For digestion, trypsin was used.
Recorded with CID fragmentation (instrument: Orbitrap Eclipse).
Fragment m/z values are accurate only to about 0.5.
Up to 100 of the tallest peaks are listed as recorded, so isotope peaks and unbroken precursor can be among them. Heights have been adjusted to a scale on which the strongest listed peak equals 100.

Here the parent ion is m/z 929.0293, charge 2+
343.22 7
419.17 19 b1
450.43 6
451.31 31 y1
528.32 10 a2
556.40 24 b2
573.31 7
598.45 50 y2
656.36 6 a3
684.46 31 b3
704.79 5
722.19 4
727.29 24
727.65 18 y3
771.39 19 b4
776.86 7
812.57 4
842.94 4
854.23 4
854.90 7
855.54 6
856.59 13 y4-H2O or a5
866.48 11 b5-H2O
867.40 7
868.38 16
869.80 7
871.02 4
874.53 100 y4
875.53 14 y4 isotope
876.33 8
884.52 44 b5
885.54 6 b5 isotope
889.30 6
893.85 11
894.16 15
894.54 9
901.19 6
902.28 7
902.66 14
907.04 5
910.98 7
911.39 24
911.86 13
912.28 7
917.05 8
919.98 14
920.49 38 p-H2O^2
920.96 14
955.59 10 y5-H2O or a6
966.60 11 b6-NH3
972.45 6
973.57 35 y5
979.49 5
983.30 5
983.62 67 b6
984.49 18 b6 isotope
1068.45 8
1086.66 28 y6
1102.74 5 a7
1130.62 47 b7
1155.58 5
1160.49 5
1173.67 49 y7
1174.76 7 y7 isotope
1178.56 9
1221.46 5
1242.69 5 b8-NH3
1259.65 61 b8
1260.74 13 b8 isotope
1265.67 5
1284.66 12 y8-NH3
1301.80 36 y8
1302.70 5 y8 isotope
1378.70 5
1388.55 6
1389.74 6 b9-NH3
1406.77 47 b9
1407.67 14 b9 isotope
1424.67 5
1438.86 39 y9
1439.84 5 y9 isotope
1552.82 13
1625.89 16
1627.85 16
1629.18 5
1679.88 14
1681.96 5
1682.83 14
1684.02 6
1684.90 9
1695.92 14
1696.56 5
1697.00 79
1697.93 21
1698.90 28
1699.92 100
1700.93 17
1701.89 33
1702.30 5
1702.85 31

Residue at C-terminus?
K = lysine.

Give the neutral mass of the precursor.
Subtract 1.00728 from the m/z and multiply the result by 2: 1856.044 Da.

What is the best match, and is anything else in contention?
1. (tmtpro)-NHQSLVFEFK(tmtpro) (confidence 0.99)

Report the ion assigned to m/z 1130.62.
m/z 1130.62 is identified as b7, representing the first 7 residues (NHQSLVF), charge 1+.